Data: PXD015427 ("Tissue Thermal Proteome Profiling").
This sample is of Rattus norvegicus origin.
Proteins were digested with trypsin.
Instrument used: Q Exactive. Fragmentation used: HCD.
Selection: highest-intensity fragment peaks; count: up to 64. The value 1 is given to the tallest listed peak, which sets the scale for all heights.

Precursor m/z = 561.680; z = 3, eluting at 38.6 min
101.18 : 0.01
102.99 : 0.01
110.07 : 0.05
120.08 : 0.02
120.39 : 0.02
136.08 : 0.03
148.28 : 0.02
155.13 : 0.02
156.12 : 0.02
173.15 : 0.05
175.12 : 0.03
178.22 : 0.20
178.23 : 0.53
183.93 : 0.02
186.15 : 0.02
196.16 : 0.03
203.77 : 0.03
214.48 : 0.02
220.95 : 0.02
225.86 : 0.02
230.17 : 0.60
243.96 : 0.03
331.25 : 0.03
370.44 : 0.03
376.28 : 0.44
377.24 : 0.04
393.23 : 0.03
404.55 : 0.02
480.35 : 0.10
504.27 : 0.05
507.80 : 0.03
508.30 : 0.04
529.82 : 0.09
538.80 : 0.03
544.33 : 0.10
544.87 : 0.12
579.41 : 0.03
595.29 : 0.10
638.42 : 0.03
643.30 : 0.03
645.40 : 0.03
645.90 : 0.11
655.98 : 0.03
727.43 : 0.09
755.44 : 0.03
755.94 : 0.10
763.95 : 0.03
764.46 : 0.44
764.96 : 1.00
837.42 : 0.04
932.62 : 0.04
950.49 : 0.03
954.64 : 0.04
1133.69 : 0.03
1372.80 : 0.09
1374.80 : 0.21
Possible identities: {"(tmt)-YSDELLK(tmt)K(tmt)": "confident"}
PTMs: a TMT 6/10/11-plex tag on the N-terminus, a TMT 6/10/11-plex tag on K7 and a TMT 6/10/11-plex tag on K8 | Share of listed intensity explained: 29% | Bond coverage: 6 of 7 | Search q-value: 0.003 | Organism: Rattus norvegicus | Measured neutral mass: 1682.018 Da
Assignments: 136.08 = immonium Y; 230.17 = whole tag; 376.28 = y1; 393.23 = b1; 480.35 = y4^2; 544.87 = y5^2; 595.29 = b3; 645.90 = y7^2; 837.42 = b5; 950.49 = b6